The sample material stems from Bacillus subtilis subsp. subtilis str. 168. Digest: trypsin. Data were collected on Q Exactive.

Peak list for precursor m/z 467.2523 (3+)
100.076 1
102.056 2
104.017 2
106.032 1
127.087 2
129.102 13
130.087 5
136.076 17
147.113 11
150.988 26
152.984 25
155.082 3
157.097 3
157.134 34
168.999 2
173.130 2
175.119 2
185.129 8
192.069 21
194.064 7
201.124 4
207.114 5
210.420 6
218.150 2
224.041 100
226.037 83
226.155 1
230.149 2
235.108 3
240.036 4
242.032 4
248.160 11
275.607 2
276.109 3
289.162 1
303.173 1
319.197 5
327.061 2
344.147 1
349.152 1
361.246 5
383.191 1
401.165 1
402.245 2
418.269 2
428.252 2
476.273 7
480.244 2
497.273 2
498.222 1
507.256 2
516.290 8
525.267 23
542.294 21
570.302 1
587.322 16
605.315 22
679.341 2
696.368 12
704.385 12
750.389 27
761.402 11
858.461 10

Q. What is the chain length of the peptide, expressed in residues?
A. Residues: 13.

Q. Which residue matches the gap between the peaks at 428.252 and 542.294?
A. That is a gap of 114.042, so it matches asparagine (N) (residue mass 114.043).

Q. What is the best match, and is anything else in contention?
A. KLEGNPGVEDITK
Assignment confidence: 99%

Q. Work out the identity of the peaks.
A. 102.056 (E immonium) | 129.102 (y1-H2O+) | 130.087 (y1-NH3+) | 147.113 (y1+) | 230.149 (y2-H2O+) | 248.160 (y2+) | 344.147 (int(VED)) | 361.246 (y3+) | 383.191 (int(PGVE)) | 401.165 (int(GVED)) | 428.252 (b4+) | 476.273 (y4+) | 498.222 (int(PGVED)) | 525.267 (b5-NH3+) | 542.294 (b5+) | 605.315 (y5+) | 679.341 (b7-NH3+) | 696.368 (b7+) | 704.385 (y6+) | 761.402 (y7+) | 858.461 (y8+)

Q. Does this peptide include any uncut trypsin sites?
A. The count is 1, after K1.